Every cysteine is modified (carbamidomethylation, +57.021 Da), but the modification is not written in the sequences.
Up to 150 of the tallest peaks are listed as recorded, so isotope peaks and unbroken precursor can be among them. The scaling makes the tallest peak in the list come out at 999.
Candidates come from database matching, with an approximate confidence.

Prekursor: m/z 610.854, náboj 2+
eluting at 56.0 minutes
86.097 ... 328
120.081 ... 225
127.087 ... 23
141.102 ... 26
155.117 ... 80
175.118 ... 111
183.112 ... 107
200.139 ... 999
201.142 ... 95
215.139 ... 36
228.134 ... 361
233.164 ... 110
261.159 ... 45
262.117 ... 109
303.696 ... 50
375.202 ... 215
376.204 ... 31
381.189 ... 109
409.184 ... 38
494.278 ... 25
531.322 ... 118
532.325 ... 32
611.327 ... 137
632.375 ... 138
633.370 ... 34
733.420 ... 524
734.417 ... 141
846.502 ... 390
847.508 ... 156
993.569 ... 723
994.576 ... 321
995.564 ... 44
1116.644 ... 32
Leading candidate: NIFLTTGSVLR (almost certain, 99%)
Modified residues: none; Elemental formula: C55H93N15O16; Calculated monoisotopic mass: 1219.6925 Da; Share of listed intensity explained: 86%; Bond coverage: 6 of 10; Protein's organism: Amycolatopsis mediterranei; Precursor neutral mass: 1219.693 Da
Fragment matches: y1 (175.118); y5 (531.322); y6 (632.375); y7 (733.420); y8 (846.502); y9 (993.569); b2 (228.134); b3 (375.202); a2 (200.139); int(LT) (215.139); int(IF-CO) (233.164); int(IF) (261.159); imm. L/I (86.097); imm. F (120.081); a2 isotope (201.142); b3 isotope (376.204); y5 isotope (532.325); y7 isotope (734.417); y8 isotope (847.508); y9 isotope (994.576)

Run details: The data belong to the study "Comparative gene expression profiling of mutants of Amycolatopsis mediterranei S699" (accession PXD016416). Taxonomy: Amycolatopsis mediterranei S699. Experimental condition: material: cells. Proteolysis: trypsin. MS instrument: Q Exactive.